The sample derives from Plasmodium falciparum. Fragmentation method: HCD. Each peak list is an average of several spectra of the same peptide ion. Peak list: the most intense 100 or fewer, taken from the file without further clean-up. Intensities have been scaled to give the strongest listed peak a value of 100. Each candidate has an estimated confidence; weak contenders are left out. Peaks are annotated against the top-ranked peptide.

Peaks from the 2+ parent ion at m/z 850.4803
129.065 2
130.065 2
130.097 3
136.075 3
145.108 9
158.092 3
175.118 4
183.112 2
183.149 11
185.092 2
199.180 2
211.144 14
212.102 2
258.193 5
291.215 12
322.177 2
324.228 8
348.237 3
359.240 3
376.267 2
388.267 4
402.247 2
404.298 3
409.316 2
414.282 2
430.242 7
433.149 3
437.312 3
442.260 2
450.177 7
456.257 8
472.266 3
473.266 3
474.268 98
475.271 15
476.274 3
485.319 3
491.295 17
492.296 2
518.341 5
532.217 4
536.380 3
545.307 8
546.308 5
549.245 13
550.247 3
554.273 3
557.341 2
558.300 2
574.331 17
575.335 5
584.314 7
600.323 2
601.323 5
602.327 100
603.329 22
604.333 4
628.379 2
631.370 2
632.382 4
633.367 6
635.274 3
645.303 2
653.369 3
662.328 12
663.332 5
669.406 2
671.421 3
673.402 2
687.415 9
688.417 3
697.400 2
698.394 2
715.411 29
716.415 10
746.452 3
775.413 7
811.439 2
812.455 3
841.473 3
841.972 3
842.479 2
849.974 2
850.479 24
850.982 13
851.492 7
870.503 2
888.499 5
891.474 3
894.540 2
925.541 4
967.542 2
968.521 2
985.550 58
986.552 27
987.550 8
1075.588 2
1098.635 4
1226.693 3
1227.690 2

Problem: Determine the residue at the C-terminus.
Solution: Arginine, symbol R.

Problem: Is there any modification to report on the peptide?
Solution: Yes. Modification entry: an iTRAQ 4-plex tag on the N-terminus and carbamidomethylation on C11.

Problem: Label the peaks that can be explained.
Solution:
- 175.118: y1
- 450.177: y3
- 549.245: y4
- 662.328: y5
- 775.413: y6
- 888.499: y7
- 985.550: y8
- 1098.635: y9
- 1226.693: y10
- 258.193: b1
- 359.240: b2
- 474.268: b3
- 602.327: b4
- 715.411: b5
- 812.455: b6
- 925.541: b7
- 158.092: y1-NH3
- 433.149: y3-NH3
- 532.217: y4-NH3
- 645.303: y5-NH3
- 967.542: y8-H2O
- 968.521: y8-NH3
- 456.257: b3-H2O
- 584.314: b4-H2O
- 697.400: b5-H2O
- 574.331: a4
- 687.415: a5
- 841.473: prec-H2O^2
- 850.479: prec^2
- 183.149: internal LP-CO
- 211.144: internal LP
- 324.228: internal LPL
- 437.312: internal LPLI
- 536.380: internal PLIIV
- 145.108: cleaved tag
- 475.271: b3 M+1
- 476.274: b3 M+2
- 550.247: y4 M+1
- 575.335: a4 M+1
- 603.329: b4 M+1
- 604.333: b4 M+2
- 663.332: y5 M+1
- 688.417: a5 M+1
- 698.394: b5-H2O M+1
- 716.415: b5 M+1
- 841.972: prec-H2O^2 M+1
- 842.479: prec-H2O^2 M+2
- 850.982: prec^2 M+1
- 851.492: prec^2 M+2
- 986.552: y8 M+1
- 987.550: y8 M+2
- 1227.690: y10 M+1

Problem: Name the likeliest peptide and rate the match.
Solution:
#1 [+144.1021]-LTDQLPLIIVC[+57.0215]DR (99%)

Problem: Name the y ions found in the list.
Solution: y1, y3, y4, y5, y6, y7, y8, y9 and y10.

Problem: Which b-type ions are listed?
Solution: b1, b2, b3, b4, b5, b6 and b7.

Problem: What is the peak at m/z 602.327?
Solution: m/z 602.327: b4, the first 4 residues (LTDQ), charge 1+.